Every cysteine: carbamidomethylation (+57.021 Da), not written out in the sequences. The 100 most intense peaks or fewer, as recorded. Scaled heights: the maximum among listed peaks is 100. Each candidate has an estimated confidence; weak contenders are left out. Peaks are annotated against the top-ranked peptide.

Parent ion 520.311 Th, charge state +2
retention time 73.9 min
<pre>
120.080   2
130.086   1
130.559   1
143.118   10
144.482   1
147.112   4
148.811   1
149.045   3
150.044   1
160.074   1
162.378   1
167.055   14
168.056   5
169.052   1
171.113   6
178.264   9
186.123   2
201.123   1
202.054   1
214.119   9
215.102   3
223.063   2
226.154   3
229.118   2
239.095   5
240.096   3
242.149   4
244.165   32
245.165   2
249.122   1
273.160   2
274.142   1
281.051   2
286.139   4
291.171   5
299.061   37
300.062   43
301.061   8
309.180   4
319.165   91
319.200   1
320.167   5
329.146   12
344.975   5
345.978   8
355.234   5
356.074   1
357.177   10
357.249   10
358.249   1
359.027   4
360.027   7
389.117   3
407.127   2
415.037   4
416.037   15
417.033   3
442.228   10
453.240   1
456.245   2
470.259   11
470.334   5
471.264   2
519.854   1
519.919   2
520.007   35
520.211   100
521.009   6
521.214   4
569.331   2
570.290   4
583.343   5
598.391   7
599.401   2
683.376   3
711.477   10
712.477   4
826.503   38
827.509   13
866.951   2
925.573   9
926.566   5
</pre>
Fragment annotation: 147.11 y1 +K; 244.17 y2 +P; 357.25 y3 +L; 470.33 y4 +I; 598.39 y5 +Q; 711.48 y6 +L; 826.50 y7 +D; 925.57 y8 +V; 214.12 b2 +[Carbamyl]-AV; 329.15 b3 +D; 442.23 b4 +L; 570.29 b5 +Q; 683.38 b6 +I; 130.09 y1-NH3; 226.15 y2-H2O; 186.12 a2; 355.23 internal LQI; 357.18 internal DLQ; 456.25 internal VDLQ; 470.26 internal DLQI; 358.25 y3 isotope; 471.26 internal DLQI isotope; 712.48 y6 isotope; 827.51 y7 isotope
Matches:
- [Carbamyl]-AVDLQILPK - highly likely, 90%
PTMs: carbamylation on the N-terminus
Formula: C47H82N12O14
Matched intensity: 29%
Protein: Large ribosomal subunit protein eL6 (Rpl6, P47911)
Position in protein: 260-268
Organism: Mus musculus
Order not shown by the fragments: none

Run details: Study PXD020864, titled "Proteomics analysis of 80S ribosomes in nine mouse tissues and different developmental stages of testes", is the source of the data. The sample under study is from Mus musculus. Sample details: material: testis; time: adult; extract: 80S ribosome (monosome) proteins. The protein sample was treated with trypsin for digestion. Tandem mass spectra were obtained on Orbitrap Fusion Lumos by means of HCD fragmentation.